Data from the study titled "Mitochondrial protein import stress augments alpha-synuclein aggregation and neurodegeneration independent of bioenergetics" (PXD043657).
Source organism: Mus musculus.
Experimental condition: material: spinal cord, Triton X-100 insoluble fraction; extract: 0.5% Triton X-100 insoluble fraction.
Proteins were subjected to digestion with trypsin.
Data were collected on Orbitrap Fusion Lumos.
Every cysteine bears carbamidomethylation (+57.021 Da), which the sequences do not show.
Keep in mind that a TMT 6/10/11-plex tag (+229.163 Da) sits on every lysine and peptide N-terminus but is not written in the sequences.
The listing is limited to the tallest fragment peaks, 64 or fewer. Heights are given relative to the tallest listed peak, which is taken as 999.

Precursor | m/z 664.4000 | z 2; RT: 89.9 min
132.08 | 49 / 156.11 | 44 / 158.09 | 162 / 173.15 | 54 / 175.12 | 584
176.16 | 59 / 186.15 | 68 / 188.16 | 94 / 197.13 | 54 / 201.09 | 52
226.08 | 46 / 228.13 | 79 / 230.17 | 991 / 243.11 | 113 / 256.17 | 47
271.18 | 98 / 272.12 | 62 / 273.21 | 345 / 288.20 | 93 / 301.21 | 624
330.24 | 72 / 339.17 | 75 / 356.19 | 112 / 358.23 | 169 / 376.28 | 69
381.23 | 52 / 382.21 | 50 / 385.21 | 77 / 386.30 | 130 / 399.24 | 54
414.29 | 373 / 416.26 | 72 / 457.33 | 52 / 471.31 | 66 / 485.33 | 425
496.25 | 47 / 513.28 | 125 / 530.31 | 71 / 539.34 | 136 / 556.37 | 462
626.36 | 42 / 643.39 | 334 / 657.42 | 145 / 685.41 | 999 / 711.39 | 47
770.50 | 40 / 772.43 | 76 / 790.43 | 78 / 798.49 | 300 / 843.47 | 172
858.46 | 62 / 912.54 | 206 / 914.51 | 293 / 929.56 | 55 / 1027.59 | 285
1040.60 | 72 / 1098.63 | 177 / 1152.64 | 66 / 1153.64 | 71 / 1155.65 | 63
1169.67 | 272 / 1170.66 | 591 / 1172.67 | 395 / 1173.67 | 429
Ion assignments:
mz,ion
175.12,y1 +R
288.20,y2 +L
416.26,y3 +Q
530.31,y4 +N
643.39,y5 +L
772.43,y6 +E
843.47,y7 +A
914.51,y8 +A
1027.59,y9 +L
301.21,b1 +A
414.29,b2 +L
485.33,b3 +A
556.37,b4 +A
685.41,b5 +E
798.49,b6 +L
912.54,b7 +N
1040.60,b8 +Q
158.09,y1-17
271.18,y2-17
399.24,y3-17
513.28,y4-17
626.36,y5-17
273.21,a1
386.30,a2
457.33,a3
657.42,a5
770.50,a6
201.09,internal AE
228.13,internal LN
243.11,internal NQ
256.17,internal LAA
272.12,internal AAE
356.19,internal LNQ
385.21,internal LAAE
230.17,cleaved tag
Suggested sequence: ALAAELNQLR
Certainty: confident, 99%
Runners-up: none
Chemical formula: C55[13C]4H103N16[15N]O17
Monoisotopic mass: 1326.7822 Da
Precursor error: +2.4 ppm
Matched intensity: 70%
From protein: Glial fibrillary acidic protein (Gfap, P03995)
Species: Mus musculus
Precursor neutral mass: 1326.785 Da
Residues whose order the peaks leave open: none